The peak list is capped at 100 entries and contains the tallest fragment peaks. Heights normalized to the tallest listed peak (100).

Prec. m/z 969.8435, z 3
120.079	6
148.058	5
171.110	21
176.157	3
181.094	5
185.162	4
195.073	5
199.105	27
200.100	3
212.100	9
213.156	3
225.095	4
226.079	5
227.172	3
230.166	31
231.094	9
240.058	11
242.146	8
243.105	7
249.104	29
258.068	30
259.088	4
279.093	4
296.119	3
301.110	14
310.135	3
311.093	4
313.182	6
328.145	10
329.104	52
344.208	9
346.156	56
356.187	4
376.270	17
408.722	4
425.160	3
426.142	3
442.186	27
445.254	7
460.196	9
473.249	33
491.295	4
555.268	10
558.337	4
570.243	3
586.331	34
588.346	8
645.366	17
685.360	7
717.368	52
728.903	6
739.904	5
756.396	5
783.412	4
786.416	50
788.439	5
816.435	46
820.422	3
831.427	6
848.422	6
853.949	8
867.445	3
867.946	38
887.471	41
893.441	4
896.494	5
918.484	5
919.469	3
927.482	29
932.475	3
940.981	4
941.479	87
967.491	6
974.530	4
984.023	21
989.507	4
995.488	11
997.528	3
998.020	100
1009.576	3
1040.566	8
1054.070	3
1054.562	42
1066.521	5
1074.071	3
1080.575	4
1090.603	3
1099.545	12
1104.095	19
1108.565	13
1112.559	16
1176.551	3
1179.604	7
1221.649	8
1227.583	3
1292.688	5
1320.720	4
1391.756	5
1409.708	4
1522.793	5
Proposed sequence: [TMT6plex]-NEIMVAPDK[TMT6plex]DYFLIVIQNPTE
Match confidence: high
Not ruled out: -
Modifications: a TMT 6/10/11-plex tag on the N-terminus and a TMT 6/10/11-plex tag on K9
Formula: C127[13C]8H213N27[15N]2O39S
Matched intensity: 68%
Backbone bonds with an ion: 18 of 20
From protein: Dynein light chain roadblock-type 1 (Dynlrb1, P62627)
Protein positions: 76-96
Taxon: Mus musculus
Order not fixed by the main ion series: P7-D8, I16-Q17
Peak annotations: 148.058 -> y1 | 249.104 -> y2 | 346.156 -> y3 | 460.196 -> y4 | 344.208 -> b1 | 473.249 -> b2 | 586.331 -> b3 | 717.368 -> b4 | 816.435 -> b5 | 887.471 -> b6 | 1099.545 -> b8 | 728.903 -> b9²⁺ | 786.416 -> b10²⁺ | 867.946 -> b11²⁺ | 941.479 -> b12²⁺ | 998.020 -> b13²⁺ | 1054.562 -> b14²⁺ | 1104.095 -> b15²⁺ | 231.094 -> y2-H2O | 328.145 -> y3-H2O | 442.186 -> y4-H2O | 570.243 -> y5-H2O | 967.491 -> b7-NH3 | 932.475 -> b12-H2O²⁺ | 989.507 -> b13-NH3²⁺ | 445.254 -> a2 | 558.337 -> a3 | 788.439 -> a5 | 171.110 -> int. VA | 181.094 -> int. PT-H2O | 185.162 -> int. IV-CO | 199.105 -> int. PT | 212.100 -> int. NP | 213.156 -> int. IV | 227.172 -> int. LI | 242.146 -> int. IQ | 243.105 -> int. QN | 279.093 -> int. DY | 356.187 -> int. IQN | 685.360 -> int. PDK[TMT6plex]D | 783.412 -> int. K[TMT6plex]DYF | 848.422 -> int. PDK[TMT6plex]DY | 995.488 -> int. PDK[TMT6plex]DYF | 120.079 -> immonium F | 230.166 -> tag ion

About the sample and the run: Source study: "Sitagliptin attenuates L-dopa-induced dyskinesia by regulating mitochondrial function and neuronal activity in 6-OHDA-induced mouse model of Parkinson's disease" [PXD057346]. The sample is from Mus musculus. Sample conditions: run type: fraction series; material: striatum; mixed conditions: vehicle + L-dopa and sitagliptin + L-dopa; fraction: fraction 07. Digest: trypsin. Acquired on Orbitrap Exploris 240 with HCD.